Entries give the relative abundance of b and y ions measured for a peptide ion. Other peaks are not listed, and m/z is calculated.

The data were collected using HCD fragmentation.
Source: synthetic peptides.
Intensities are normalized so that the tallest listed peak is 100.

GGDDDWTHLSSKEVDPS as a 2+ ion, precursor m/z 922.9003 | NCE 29
203.103 / 100 [y2]
318.130 / 20 [y3]
345.104 / 3 [b4]
460.131 / 6 [b5]
646.210 / 3 [b6]
650.284 / 3 [b12++]
714.805 / 19 [b13++]
747.258 / 4 [b7]
750.852 / 6 [y13++]
761.368 / 5 [y7]
764.339 / 16 [b14++]
808.365 / 4 [y14++]
821.853 / 58 [b15++]
848.400 / 8 [y8]
884.317 / 11 [b8]
961.484 / 3 [y9]
997.401 / 19 [b9]
1084.433 / 9 [b10]
1098.543 / 8 [y10]
1171.465 / 3 [b11]
1199.590 / 4 [y11]
1299.560 / 6 [b12]
1527.671 / 10 [b14]
1642.698 / 22 [b15]

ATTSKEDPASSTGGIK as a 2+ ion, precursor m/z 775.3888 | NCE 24
147.113 / 8 [y1]
173.092 / 4 [b2]
260.197 / 3 [y2]
361.172 / 8 [b4]
374.240 / 8 [y4]
489.267 / 13 [b5]
562.320 / 8 [y6]
595.307 / 13 [y12++]
618.309 / 19 [b6]
638.823 / 30 [y13++]
645.794 / 10 [b14++]
649.352 / 6 [y7]
689.346 / 54 [y14++]
720.389 / 7 [y8]
733.336 / 81 [b7]
739.870 / 10 [y15++]
817.441 / 100 [y9]
901.426 / 5 [b9]
932.468 / 35 [y10]
988.458 / 4 [b10]
1061.511 / 60 [y11]
1189.606 / 14 [y12]
1276.638 / 10 [y13]
1290.581 / 7 [b14]
1377.686 / 7 [y14]
1403.665 / 11 [b15]

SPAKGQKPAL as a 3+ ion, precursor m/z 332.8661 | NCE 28
132.102 / 72 [y1]
185.092 / 18 [b2]
203.139 / 20 [y2]
300.192 / 100 [y3]
371.235 / 79 [y7++]
406.753 / 59 [y8++]
428.287 / 54 [y4]
455.279 / 27 [y9++]
556.345 / 8 [y5]
613.367 / 98 [y6]
741.462 / 35 [y7]
812.499 / 29 [y8]

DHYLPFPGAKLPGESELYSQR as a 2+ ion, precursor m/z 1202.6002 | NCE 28
175.119 / 8 [y1]
253.093 / 34 [b2]
390.210 / 4 [y3]
416.156 / 100 [b3]
529.241 / 69 [b4]
553.273 / 5 [y4]
626.293 / 5 [b5]
666.357 / 6 [y5]
773.362 / 20 [b6]
816.423 / 19 [y15++]
882.432 / 9 [y7]
938.484 / 65 [y17++]
995.026 / 32 [y18++]
998.473 / 5 [b9]
1076.557 / 23 [y19++]
1126.568 / 8 [b10]
1145.087 / 57 [y20++]
1165.548 / 54 [y10]
1239.652 / 12 [b11]
1278.632 / 18 [y11]
1406.727 / 11 [y12]
1477.765 / 4 [y13]
1522.769 / 3 [b14]
1534.786 / 4 [y14]
1631.839 / 41 [y15]
1738.844 / 4 [b16]
1875.960 / 70 [y17]
1989.044 / 4 [y18]

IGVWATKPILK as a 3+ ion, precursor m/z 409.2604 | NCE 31
147.113 / 42 [y1]
171.113 / 17 [b2]
235.670 / 4 [y4++]
260.197 / 30 [y2]
270.181 / 3 [b3]
299.718 / 1 [y5++]
350.242 / 3 [y6++]
373.281 / 4 [y3]
385.760 / 12 [y7++]
470.334 / 87 [y4]
478.800 / 82 [y8++]
527.298 / 1 [b5]
528.334 / 6 [y9++]
556.845 / 31 [y10++]
598.429 / 22 [y5]
699.476 / 67 [y6]
756.440 / 1 [b7]
770.513 / 100 [y7]
853.493 / 5 [b8]
956.593 / 40 [y8]
966.577 / 4 [b9]

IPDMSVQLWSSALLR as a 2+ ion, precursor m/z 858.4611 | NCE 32
175.119 / 16 [y1]
211.144 / 12 [b2]
288.203 / 7 [y2]
326.171 / 27 [b3]
401.287 / 6 [y3]
457.212 / 9 [b4]
472.324 / 6 [y4]
544.244 / 10 [b5]
559.356 / 12 [y5]
643.312 / 7 [b6]
646.388 / 51 [y6]
695.879 / 2 [y12++]
771.371 / 25 [b7]
801.919 / 45 [y14++]
832.468 / 93 [y7]
884.455 / 6 [b8]
945.552 / 60 [y8]
1073.610 / 100 [y9]
1172.679 / 36 [y10]
1259.711 / 49 [y11]
1390.751 / 17 [y12]
1505.778 / 30 [y13]
1602.831 / 11 [y14]

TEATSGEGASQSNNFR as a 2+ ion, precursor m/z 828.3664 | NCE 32
175.119 / 13 [y1]
231.098 / 87 [b2]
302.135 / 47 [b3]
322.187 / 10 [y2]
403.182 / 13 [b4]
436.230 / 6 [y3]
550.273 / 9 [y4]
637.305 / 35 [y5]
765.364 / 20 [y6]
852.396 / 71 [y7]
923.433 / 22 [y8]
980.454 / 100 [y9]
1109.497 / 32 [y10]
1166.518 / 74 [y11]
1253.551 / 72 [y12]
1354.598 / 37 [y13]
1425.635 / 23 [y14]

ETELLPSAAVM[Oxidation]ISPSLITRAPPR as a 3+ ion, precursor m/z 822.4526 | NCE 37
175.119 / 12 [y1]
231.098 / 35 [b2]
272.172 / 4 [y2]
360.140 / 97 [b3]
369.224 / 28 [y3]
440.262 / 17 [y4]
473.224 / 28 [b4]
554.335 / 13 [y10++]
586.308 / 4 [b5]
597.851 / 18 [y11++]
654.393 / 16 [y12++]
697.410 / 4 [y6]
727.911 / 14 [y13++]
777.445 / 6 [y14++]
812.964 / 6 [y15++]
848.482 / 4 [y16++]
891.998 / 11 [y17++]
940.525 / 100 [y18++]
997.067 / 13 [y19++]
1053.609 / 4 [y20++]
1107.663 / 12 [y10]
1194.695 / 10 [y11]
1307.779 / 5 [y12]

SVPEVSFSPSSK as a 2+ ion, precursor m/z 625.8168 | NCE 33
147.113 / 11 [y1]
187.108 / 9 [b2]
234.145 / 4 [y2]
284.160 / 2 [b3]
321.177 / 3 [y3]
413.203 / 5 [b4]
418.230 / 22 [y4]
505.262 / 13 [y5]
532.767 / 100 [y10++]
652.330 / 12 [y6]
739.362 / 41 [y7]
838.430 / 46 [y8]
967.473 / 18 [y9]
1064.526 / 21 [y10]

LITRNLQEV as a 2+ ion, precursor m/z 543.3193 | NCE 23
118.086 / 14 [y1]
227.175 / 34 [b2]
247.129 / 21 [y2]
328.223 / 3 [b3]
356.229 / 2 [b6++]
375.187 / 10 [y3]
420.259 / 22 [b7++]
484.324 / 4 [b4]
484.780 / 49 [b8++]
598.367 / 7 [b5]
711.451 / 30 [b6]
758.416 / 4 [y6]
839.510 / 100 [b7]
859.463 / 78 [y7]
968.552 / 28 [b8]
972.547 / 5 [y8]